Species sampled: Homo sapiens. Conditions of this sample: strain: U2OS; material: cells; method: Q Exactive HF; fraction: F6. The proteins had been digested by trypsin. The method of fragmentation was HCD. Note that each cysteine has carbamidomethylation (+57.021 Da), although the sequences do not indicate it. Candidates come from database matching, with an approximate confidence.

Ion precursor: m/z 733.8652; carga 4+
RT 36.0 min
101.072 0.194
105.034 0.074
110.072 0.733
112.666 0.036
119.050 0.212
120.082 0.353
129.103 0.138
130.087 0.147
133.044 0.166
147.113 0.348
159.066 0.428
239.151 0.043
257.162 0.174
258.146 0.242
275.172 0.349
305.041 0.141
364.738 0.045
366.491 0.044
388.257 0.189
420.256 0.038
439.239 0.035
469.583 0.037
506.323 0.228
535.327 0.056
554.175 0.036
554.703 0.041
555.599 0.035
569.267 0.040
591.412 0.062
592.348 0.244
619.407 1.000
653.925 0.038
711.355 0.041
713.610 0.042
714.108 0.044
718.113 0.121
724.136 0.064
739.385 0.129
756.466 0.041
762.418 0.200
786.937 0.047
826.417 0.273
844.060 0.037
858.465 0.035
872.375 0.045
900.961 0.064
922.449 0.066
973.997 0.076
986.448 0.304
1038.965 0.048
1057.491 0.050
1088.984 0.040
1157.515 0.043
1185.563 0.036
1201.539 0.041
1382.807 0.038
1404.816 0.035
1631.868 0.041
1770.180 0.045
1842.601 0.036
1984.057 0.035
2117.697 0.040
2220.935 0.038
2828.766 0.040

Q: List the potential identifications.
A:
- RHVLIHTGERPFQCSQCSM[+15.9949]GFIQK - 99%

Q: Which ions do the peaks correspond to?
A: 101.072 [imm Q]; 110.072 [imm H]; 120.082 [imm F]; 129.103 [y1-H2O]; 130.087 [y1-NH3]; 133.044 [imm C(cam)]; 147.113 [y1]; 257.162 [y2-H2O]; 258.146 [y2-NH3]; 275.172 [y2]; 388.257 [y3]; 420.256 [b7-H2O++]; 506.323 [b4]; 535.327 [y4]; 591.412 [a5]; 592.348 [y5]; 619.407 [b5]; 739.385 [y6]; 756.466 [b6]; 762.418 [y7-CH4SO]; 826.417 [y7]; 900.961 [b15-H2O++]; 922.449 [y8-CH4SO]; 973.997 [b16++]; 986.448 [y8]; 1088.984 [y18++]; 1157.515 [y19++]; 1201.539 [y10]

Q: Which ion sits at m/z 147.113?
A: It is y1 at m/z 147.113: the last residue (K), charge 1+.